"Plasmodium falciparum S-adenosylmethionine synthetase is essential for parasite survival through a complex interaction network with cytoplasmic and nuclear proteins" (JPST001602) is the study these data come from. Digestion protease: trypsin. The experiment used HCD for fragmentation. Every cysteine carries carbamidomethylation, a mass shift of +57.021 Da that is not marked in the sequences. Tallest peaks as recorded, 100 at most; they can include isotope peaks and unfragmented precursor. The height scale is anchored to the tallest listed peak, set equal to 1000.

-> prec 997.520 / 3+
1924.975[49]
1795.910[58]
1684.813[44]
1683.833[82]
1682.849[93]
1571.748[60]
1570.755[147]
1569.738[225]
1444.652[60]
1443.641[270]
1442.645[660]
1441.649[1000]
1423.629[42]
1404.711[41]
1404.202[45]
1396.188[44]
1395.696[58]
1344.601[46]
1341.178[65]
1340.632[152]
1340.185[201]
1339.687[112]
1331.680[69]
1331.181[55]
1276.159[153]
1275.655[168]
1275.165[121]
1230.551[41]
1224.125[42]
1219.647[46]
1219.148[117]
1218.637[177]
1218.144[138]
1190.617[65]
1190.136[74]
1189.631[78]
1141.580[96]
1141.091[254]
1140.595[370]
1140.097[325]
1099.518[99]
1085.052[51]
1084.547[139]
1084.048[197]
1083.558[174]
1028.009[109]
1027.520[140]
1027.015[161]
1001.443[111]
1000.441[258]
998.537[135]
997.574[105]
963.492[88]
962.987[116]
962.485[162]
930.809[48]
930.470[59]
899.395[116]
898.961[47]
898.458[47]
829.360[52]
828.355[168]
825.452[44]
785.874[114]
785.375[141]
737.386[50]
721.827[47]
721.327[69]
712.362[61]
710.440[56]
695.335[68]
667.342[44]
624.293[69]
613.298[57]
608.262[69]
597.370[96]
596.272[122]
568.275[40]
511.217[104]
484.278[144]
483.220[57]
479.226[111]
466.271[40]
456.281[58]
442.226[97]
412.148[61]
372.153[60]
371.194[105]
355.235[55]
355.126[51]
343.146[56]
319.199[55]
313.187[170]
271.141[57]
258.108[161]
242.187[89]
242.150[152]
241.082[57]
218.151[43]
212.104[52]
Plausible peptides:
  ALQENGVLLEGALLKPNMVTAGYECTAK 99%
Theoretical neutral mass: 2989.5253 Da
Peak assignments:
int. PN	212.10
y2	218.15
int. LQ	242.15
int. LK	242.19
int. QE	258.11
int. NGV	271.14
b3	313.19
y3	319.20
int. PNM	343.15
int. GALL	355.24
int. LQE	371.19
int. QEN	372.15
b4	442.23
y4	479.23
b6-NH3	596.27
y5	608.26
b6	613.30
b7-NH3	695.34
b7	712.36
y13++	721.33
y13++ M+1	721.83
y14++	785.38
y14++ M+1	785.87
b8	825.45
y7	828.36
y7 M+1	829.36
y16++	898.46
y16++ M+1	898.96
y8	899.40
y18++	962.49
y18++ M+1	962.99
y18++ M+2	963.49
y9	1000.44
y9 M+1	1001.44
y19++	1027.02
y19++ M+1	1027.52
y20++	1083.56
y10	1099.52
y21++	1140.10
y21++ M+1	1140.60
y21++ M+2	1141.09
y22++	1189.63
y22++ M+1	1190.14
y23++	1218.14
y23++ M+1	1218.64
y23++ M+2	1219.15
y23++ M+3	1219.65
y11	1230.55
y24++	1275.17
y25++	1339.69
y25++ M+1	1340.19
y12	1344.60
y13-H2O	1423.63
y13	1441.65
y13 M+1	1442.65
y13 M+2	1443.64
y13 M+3	1444.65
y14	1569.74
y14 M+1	1570.76
y14 M+2	1571.75
y15	1682.85
y16	1795.91